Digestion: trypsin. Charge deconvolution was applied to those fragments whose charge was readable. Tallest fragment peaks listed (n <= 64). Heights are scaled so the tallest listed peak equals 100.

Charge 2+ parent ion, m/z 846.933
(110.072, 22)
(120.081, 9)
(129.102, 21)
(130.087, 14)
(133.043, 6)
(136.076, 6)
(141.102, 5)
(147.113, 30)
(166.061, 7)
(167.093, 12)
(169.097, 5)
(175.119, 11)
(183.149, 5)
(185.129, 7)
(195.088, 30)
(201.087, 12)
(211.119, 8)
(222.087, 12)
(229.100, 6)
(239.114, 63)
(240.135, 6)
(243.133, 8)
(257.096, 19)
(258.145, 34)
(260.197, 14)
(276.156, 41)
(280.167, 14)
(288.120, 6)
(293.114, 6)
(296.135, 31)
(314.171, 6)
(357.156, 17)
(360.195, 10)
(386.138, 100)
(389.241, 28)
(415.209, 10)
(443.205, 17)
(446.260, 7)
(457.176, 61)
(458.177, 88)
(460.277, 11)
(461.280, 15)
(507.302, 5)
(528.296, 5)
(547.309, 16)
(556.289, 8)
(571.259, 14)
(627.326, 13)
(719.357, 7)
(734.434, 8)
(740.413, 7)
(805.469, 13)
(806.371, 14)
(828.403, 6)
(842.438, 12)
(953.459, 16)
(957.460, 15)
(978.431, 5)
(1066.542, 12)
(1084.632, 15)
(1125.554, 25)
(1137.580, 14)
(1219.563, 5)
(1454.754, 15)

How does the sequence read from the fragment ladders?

The precursor at m/z 846.933, charge 2+, has a neutral mass of 1691.851 Da.

y fragments, read from the C-terminus, starting with one water and one proton (19.018):
y1 147.113: +128.095 = K
y2 260.197: +113.084 = L/I
y3 389.241: +129.044 = E
y4 446.260: +57.019 = G
y5 547.309: +101.049 = T
y7 719.357: +172.048 = perhaps D + G (order unknown)
y9 953.459: +234.102 = perhaps A + Y, or F + S, or H + P (order unknown)
y10 1066.542: +113.083 = L/I
y11 1137.580: +71.038 = A
y(n) 1454.754: +317.174 = an open gap
Whole peptide (MH+) minus the last y ion: 238.10 = perhaps H + T (order unknown)

The b series goes from the N-terminus, and its starting value is a proton (1.007):
b2 239.114: +238.107 = perhaps H + T (order unknown)
b3 296.135: +57.021 = G
b4 443.205: +147.070 = F
b5 556.289: +113.084 = L/I
b6 627.326: +71.037 = A
b7 740.413: +113.087 = L/I

These steps get as far as {238.107}GFLAL{234.102}{172.048}TGELK, leaving the gaps open. Read L as L or I.

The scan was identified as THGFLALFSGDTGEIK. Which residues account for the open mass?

238.107: TH, 238.107 by calculation
234.102: FS, 234.100 by calculation
172.048: GD, 172.048 by calculation
The whole peptide comes to 1691.852 Da, against 1691.851 measured.

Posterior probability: 99%
Annotation:
y1	147.113
y2	260.197
y3	389.241
y4	446.260
y5	547.309
y7	719.357
y9	953.459
y10	1066.542
y11	1137.580
y14	1454.754
b2	239.114
b3	296.135
b4	443.205
b5	556.289
b6	627.326
b7	740.413
y1-H2O	129.102
y1-NH3	130.087
a2	211.119
a4	415.209
a5	528.296
TGE internal	288.120
imm(H)	110.072
imm(F)	120.081